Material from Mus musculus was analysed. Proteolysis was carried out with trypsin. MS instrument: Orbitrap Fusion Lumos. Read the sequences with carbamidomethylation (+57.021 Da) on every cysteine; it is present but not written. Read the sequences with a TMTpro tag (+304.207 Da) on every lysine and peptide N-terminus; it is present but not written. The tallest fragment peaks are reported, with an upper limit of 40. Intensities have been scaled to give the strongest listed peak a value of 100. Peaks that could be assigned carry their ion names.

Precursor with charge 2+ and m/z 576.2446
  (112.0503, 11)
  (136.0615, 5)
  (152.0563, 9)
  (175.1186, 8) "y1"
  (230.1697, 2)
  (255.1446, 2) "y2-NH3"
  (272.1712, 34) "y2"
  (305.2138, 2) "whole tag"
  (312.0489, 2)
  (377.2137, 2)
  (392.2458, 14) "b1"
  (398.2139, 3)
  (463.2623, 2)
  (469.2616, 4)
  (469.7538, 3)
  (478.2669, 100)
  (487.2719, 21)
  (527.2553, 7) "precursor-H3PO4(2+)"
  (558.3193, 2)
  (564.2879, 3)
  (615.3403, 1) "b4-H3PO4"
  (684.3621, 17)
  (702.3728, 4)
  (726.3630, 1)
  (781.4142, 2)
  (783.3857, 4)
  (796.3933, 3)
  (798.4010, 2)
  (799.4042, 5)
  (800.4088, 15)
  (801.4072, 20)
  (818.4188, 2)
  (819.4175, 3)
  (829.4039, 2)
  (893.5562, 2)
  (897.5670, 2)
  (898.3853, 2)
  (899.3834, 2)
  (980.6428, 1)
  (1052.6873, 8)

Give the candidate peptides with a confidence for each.
SGPS[Phospho]S[Phospho]PR [strong, 95%]; alternatively S[Phospho]GPSS[Phospho]PR [very weak, 5%]
These differ only in where the modification sits.

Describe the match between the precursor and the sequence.
Error +0.1 ppm vs. calculated m/z 576.2446.

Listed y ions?
y1 and y2.

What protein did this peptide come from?
Pleckstrin homology domain-containing family H member 2 (Plekhh2, Q8C115), residues 644 to 650.

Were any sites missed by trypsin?
No missed cleavages.